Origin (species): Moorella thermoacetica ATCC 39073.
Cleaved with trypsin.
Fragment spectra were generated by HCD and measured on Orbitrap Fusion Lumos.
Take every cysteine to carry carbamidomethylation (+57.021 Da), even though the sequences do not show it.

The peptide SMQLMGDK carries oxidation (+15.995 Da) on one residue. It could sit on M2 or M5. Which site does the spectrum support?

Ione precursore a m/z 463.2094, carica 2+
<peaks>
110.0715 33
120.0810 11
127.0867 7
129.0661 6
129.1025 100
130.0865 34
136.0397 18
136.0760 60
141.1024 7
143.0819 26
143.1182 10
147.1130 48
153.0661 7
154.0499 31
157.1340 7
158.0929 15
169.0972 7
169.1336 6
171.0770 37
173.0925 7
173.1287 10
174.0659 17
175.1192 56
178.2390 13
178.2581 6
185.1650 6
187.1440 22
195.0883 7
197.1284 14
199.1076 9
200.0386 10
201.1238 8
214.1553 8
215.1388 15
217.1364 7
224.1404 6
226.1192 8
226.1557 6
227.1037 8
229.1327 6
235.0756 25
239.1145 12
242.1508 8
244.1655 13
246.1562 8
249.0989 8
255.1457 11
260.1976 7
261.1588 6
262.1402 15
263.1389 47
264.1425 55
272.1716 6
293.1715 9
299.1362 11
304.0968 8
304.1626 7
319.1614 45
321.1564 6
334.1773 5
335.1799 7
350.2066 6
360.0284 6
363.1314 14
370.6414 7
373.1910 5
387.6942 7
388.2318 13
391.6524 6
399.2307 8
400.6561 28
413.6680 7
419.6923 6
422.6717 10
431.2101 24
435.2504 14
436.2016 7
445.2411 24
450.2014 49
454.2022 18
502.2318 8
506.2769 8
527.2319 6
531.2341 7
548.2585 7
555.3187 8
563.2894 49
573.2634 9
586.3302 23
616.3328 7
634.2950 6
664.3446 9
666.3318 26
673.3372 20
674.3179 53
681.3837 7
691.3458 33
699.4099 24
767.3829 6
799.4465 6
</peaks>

With the modification at M2, the peptide reads SM(ox)QLMGDK. The evidence from y4 at 450.2014, y5 at 563.2894 and y6 at 691.3458 fits M2 and not M5.

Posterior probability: 99%
Marked peaks: 129.10 y1-18, 130.09 y1-17, 147.11 y1, 171.08 b2-64, 235.08 b2, 262.14 y2, 299.14 b3-64, 304.10 int(MGD), 319.16 y3, 363.13 b3, 373.19 int(QLM), 387.69 y7-64^2, 419.69 y7^2, 431.21 precursor-64^2, 450.20 y4, 454.20 precursor-18^2, 563.29 y5, 673.34 y6-18, 674.32 y6-17, 691.35 y6